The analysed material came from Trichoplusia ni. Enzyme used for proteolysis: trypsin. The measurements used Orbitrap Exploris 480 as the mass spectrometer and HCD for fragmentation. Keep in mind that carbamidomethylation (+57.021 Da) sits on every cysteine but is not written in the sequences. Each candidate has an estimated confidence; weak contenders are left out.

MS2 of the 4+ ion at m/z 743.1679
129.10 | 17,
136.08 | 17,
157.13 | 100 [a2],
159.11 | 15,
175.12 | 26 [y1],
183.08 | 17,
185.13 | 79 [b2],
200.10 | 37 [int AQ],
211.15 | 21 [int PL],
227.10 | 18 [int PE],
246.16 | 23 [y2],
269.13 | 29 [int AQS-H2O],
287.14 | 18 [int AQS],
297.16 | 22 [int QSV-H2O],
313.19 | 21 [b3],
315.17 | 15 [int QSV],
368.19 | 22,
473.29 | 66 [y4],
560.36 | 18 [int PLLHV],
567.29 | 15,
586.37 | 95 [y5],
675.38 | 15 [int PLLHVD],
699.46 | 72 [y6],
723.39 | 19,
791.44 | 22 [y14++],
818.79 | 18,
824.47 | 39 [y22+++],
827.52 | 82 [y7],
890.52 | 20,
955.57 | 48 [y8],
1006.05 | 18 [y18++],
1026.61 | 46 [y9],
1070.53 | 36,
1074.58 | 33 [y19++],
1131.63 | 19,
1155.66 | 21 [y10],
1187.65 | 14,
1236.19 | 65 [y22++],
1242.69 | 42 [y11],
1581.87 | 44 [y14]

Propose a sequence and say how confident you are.
IAQSVPLLHVDSKPELSEAQQLLNIAR
Match probability: 0.99

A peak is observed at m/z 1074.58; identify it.
For m/z 1074.58, the assignment is y19++: the last 19 residues (HVDSKPELSEAQQLLNIAR), charge 2+.

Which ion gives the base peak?
That's a2 at m/z 157.13, in other words the first 2 residues (IA), charge 1+, minus CO.